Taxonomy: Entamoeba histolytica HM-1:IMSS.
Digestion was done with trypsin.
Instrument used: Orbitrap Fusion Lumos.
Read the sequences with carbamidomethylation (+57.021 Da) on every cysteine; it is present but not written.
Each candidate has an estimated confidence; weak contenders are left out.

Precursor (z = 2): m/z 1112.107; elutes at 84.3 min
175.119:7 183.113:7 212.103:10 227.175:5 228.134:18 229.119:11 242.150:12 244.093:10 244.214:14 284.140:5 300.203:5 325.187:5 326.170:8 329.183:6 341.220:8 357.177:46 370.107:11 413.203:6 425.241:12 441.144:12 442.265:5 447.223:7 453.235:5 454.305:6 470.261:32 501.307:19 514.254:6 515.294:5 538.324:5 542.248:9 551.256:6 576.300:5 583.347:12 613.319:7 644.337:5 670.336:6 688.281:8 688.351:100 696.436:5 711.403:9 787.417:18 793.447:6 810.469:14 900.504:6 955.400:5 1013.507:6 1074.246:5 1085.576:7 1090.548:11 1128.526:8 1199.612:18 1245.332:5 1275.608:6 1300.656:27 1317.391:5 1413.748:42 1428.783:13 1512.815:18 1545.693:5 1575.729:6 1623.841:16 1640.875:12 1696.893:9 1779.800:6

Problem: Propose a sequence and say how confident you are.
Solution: LNELIQVITSPDIVPSDIEK - 0.99

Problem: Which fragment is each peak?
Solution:
| m/z | ion |
|---|---|
| 688.351 | y(6) |
| 357.177 | b(3) |
| 1413.748 | y(13) |
| 470.261 | b(4) |
| 1300.656 | y(12) |
| 1512.815 | y(14) |
| 1199.612 | y(11) |
| 787.417 | y(7) |
| 228.134 | b(2) |
| 1623.841 | y(15)-NH3 |
| 810.469 | b(7) |
| 425.241 | int. PDIV |
| 583.347 | b(5) |
| 1640.875 | y(15) |
| 242.150 | int. IQ |
| 229.119 | int. DI |
| 244.093 | int. NE |
| 542.248 | int. PSDIE |
| 711.403 | b(6) |
| 326.170 | int. PDI |
| 341.220 | int. IQV |
| 793.447 | b(7)-NH3 |
| 413.203 | int. SPDI |
| 900.504 | y(8) |
| 670.336 | y(6)-H2O |
| 329.183 | a(3) |
| 454.305 | int. LIQV |
| 227.175 | int. LI |
| 453.235 | b(4)-NH3 |
| 442.265 | a(4) |

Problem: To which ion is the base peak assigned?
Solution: The peak at m/z 688.351 comes from y(6), that is, the last 6 residues (PSDIEK), charge 1+.

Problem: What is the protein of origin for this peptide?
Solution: BRO1 domain-containing protein (EHI_165220, C4M203), residues 396 to 415.

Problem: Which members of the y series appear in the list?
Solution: y6, y7, y8, y11, y12, y13, y14 and y15.